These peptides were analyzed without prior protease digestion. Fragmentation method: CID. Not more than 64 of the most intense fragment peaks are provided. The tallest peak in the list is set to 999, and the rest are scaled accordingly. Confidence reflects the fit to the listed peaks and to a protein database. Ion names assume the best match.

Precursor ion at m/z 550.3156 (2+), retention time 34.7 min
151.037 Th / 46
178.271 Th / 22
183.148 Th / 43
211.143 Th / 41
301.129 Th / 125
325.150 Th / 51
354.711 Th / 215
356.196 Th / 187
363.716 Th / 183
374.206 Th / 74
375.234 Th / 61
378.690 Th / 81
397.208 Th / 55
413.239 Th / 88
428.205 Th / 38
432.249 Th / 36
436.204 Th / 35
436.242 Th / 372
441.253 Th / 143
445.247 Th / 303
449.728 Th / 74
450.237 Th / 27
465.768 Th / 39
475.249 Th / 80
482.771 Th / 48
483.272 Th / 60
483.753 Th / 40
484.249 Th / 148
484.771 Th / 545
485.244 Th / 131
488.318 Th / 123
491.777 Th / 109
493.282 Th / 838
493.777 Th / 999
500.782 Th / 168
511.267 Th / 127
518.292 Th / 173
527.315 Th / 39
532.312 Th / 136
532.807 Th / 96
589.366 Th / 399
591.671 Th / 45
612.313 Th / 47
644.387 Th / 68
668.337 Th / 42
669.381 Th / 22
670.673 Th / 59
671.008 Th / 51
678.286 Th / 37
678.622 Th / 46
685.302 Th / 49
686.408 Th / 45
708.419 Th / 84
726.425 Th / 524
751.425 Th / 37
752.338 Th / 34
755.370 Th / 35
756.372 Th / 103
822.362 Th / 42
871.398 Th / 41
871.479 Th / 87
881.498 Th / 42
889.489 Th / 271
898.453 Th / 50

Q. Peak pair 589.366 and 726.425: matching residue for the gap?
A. Gap of 137.059 observed, consistent with residue mass 137.059 for histidine (H).

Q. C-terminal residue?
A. Valine (V)

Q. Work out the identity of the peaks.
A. a2 (183.148), b2 (211.143), int(YH) (301.129), y6-H2O++ (354.711), b3-H2O (356.196), y6++ (363.716), b3 (374.206), y3 (375.234), b7-H2O++ (432.249), y7-H2O++ (436.242), b7++ (441.253), y7++ (445.247), b8-H2O++ (482.771), a4 (483.272), y8-H2O++ (484.771), y4 (488.318), b8++ (491.777), y8++ (493.777), b4 (511.267), y5 (589.366), b5 (612.313), y6-H2O (708.419), y6 (726.425), y7-H2O (871.479), b7 (881.498), y7 (889.489)

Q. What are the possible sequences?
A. LPYHTLRTV
Conf.: 99%

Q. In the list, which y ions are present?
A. y3, y4, y5, y6, y7 and y8.

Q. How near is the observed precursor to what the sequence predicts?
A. Calc. m/z 550.3166, error -1.8 ppm.